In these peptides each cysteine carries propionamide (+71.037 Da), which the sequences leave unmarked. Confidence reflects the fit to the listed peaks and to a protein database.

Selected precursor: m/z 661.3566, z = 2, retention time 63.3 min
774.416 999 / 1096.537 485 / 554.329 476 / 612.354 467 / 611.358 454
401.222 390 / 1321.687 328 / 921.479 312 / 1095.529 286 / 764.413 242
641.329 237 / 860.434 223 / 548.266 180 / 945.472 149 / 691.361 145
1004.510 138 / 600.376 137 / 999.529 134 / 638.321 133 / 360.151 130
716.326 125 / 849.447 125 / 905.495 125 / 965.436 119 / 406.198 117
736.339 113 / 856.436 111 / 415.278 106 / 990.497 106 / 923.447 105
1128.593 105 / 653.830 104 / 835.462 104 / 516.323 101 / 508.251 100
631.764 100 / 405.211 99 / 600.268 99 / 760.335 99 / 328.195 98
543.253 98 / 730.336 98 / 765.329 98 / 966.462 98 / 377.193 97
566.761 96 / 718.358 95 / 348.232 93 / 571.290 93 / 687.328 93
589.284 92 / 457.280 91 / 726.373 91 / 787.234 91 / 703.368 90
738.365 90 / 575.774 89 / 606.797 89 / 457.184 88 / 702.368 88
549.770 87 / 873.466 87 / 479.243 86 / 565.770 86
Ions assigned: 457.280 -> y5 | 554.329 -> y6 +P | 611.358 -> y7 +G | 774.416 -> y8 +Y | 921.479 -> y9 +F | 1095.529 -> y10 +C | 548.266 -> y10^2+ | 401.222 -> b3 +ILC
Peptide: ILCFYGPPGVGK
Certainty: very high
Monoisotopic mass: 1320.6900 Da
Error: +6.5 ppm
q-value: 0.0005
Measured neutral mass: 1320.699 Da
Order not fixed by the main ion series: P8-K12

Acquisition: Species sampled: Homo sapiens. Recorded for this sample: material: cerebral cortex; clinical group: chronic traumatic encephalopathy; extract: sarkosyl-insoluble fraction. The sample was digested using trypsin. Data were collected on timsTOF Pro.